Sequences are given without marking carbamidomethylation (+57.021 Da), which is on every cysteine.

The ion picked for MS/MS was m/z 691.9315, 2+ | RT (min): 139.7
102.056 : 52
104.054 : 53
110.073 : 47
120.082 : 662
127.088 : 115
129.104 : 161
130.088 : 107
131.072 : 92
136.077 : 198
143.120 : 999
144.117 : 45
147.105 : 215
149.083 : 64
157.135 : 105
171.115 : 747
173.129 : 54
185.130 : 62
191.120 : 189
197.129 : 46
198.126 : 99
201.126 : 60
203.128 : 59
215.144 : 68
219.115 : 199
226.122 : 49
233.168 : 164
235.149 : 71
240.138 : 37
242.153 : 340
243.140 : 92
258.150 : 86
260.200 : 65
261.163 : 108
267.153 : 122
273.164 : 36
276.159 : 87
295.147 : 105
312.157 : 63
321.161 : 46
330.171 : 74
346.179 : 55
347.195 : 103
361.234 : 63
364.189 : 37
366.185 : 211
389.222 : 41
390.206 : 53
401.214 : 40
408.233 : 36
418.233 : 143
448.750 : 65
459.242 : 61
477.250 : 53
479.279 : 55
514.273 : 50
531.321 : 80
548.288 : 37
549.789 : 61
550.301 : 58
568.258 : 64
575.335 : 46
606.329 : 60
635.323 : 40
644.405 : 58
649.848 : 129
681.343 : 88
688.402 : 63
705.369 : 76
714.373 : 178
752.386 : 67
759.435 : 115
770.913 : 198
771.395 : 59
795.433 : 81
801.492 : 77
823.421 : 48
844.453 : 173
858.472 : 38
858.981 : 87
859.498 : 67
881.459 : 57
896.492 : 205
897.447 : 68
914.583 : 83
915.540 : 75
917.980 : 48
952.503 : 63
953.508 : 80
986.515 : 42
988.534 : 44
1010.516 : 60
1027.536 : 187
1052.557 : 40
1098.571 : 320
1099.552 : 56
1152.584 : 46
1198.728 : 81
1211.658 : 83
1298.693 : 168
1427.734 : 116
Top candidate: ALGGGLLLLLAESR
Posterior probability: 45%
Fragment ions:
y6	688.402
y7	801.492
y8	914.583
y12	1198.728
b2	185.130
b3	242.153
a2	157.135
imm E	102.056

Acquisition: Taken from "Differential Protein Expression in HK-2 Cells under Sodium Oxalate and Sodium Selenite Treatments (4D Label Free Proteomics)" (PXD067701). Source species: Homo sapiens. Experimental condition: strain: HK-2; material: cells. Digestion enzyme: trypsin. Instrument: Q Exactive; fragmentation: HCD.